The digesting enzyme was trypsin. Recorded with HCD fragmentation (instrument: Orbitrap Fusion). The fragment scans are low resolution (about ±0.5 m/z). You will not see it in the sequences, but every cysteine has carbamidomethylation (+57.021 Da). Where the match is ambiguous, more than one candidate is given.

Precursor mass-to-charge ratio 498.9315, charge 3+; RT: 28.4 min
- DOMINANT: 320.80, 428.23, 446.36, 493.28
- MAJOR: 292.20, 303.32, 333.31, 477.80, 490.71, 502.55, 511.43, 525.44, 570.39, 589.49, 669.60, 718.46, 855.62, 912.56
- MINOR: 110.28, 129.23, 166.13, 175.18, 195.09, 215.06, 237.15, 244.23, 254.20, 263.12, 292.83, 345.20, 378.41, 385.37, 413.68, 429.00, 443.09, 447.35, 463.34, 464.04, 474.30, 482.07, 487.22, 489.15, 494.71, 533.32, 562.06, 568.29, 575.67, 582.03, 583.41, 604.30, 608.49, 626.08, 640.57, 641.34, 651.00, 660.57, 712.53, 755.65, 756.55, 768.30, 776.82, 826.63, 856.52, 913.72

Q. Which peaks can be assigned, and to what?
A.
| m/z | ion |
|---|---|
| 446.36 | y4 |
| 428.23 | b8^2 |
| 493.28 | precursor-H2O^3 |
| 320.80 | y6^2 |
| 333.31 | y3 |
| 570.39 | b5 |
| 292.20 | y5^2 |
| 525.44 | b10^2 |
| 912.56 | b9 |
| 855.62 | b8 |
| 669.60 | b6 |
| 110.28 | immonium H |
| 378.41 | y7^2 |
| 856.52 | b8 iso1 |
| 447.35 | y4 iso1 |
| 175.18 | y1 |
| 582.03 | b11^2 |
| 640.57 | y6 |
| 463.34 | y9^2 |
| 913.72 | b9 iso1 |
| 583.41 | y5 |
| 413.68 | y8^2 |
| 712.53 | y13^2 |
| 826.63 | y8 |

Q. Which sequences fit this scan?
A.
1. ANRLDVADGHLTGR 99%